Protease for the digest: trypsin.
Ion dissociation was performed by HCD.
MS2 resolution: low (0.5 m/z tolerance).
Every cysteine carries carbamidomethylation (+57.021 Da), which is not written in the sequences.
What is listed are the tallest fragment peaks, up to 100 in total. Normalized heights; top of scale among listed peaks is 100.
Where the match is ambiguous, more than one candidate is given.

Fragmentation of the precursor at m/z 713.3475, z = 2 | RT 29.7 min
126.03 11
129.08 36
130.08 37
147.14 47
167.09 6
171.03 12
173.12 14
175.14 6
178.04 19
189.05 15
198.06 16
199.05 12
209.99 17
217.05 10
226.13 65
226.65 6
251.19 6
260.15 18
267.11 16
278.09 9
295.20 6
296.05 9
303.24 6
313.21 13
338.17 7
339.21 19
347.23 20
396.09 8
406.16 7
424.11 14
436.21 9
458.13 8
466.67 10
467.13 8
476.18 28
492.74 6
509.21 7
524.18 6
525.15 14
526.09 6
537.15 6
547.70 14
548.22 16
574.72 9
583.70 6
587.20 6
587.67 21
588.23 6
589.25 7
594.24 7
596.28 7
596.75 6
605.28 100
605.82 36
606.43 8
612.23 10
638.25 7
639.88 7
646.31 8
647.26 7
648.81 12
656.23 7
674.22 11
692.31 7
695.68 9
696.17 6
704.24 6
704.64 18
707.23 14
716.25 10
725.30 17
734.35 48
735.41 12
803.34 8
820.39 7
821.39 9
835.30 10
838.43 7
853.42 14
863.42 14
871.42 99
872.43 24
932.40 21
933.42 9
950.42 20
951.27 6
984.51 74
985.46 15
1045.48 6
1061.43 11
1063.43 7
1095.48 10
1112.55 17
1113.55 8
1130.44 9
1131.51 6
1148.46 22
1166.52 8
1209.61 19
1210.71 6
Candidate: ESPQLHEEESLK [secure, 99%]
Modified residues: none
Error: +1.5 ppm
Matched intensity: 53%
Backbone bonds with an ion: 11 of 11
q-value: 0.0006
Measured neutral mass: 1424.680 Da
Specificity: one end was not made by the enzyme
Order not fixed by the main ion series: none
Marked peaks: 147.14 (y1), 260.15 (y2), 347.23 (y3), 476.18 (y4), 605.28 (y5), 734.35 (y6), 871.42 (y7), 436.21 (y7²⁺), 984.51 (y8), 492.74 (y8²⁺), 1112.55 (y9), 1209.61 (y10), 648.81 (y11²⁺), 217.05 (b2), 692.31 (b6), 821.39 (b7), 950.42 (b8), 1166.52 (b10), 129.08 (y1-H2O), 130.08 (y1-NH3), 853.42 (y7-H2O), 296.05 (b3-H2O), 424.11 (b4-H2O), 803.34 (b7-H2O), 932.40 (b8-H2O), 1061.43 (b9-H2O), 1148.46 (b10-H2O), 189.05 (a2), 735.41 (y6 M+1), 872.43 (y7 M+1), 951.27 (b8 M+1), 985.46 (y8 M+1), 1113.55 (y9 M+1), 1210.71 (y10 M+1)